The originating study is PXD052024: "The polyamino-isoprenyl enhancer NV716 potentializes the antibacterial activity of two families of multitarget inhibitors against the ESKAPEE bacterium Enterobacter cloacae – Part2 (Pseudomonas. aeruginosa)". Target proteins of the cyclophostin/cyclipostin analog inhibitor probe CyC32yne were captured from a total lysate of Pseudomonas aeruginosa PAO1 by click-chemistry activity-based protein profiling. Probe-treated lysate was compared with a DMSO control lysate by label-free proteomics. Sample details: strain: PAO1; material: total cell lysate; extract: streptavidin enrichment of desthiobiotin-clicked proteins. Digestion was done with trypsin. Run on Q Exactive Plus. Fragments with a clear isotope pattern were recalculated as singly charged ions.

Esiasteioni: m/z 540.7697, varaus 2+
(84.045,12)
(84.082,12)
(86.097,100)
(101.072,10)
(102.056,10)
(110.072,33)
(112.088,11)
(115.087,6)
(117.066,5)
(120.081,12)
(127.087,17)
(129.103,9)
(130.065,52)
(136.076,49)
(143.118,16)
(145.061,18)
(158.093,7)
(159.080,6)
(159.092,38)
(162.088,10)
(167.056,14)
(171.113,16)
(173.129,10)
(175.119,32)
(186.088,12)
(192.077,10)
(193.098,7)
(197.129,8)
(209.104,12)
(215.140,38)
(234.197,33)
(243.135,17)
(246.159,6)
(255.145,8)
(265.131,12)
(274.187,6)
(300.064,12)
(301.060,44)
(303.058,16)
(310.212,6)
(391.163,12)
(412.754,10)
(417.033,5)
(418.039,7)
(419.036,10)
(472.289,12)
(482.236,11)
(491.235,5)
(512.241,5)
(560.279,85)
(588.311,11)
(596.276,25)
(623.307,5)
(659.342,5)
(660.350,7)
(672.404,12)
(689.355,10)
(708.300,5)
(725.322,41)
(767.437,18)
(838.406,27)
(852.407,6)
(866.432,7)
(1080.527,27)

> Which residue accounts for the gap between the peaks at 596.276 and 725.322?
The gap is 129.046, which matches glutamate (E), residue mass 129.043.

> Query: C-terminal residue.
R (arginine).

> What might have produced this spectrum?
ELLENSGYR (99%)

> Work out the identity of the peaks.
{"y(1)": 175.119, "y(4)": 482.236, "y(5)": 596.276, "y(6)": 725.322, "y(7)": 838.406, "b(2)": 243.135, "y(1)-NH3": 158.093, "y(6)-NH3": 708.300, "a(1)": 102.056, "a(2)": 215.140, "prec": 1080.527, "immonium E-H2O": 84.045, "immonium L/I": 86.097, "immonium R-NH3": 112.088, "immonium Y": 136.076}

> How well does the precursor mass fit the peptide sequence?
Since the calculated m/z is 540.7696, the error works out to +0.1 ppm.

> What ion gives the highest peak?
That's immonium L/I at m/z 86.097, in other words the immonium ion of leucine or isoleucine.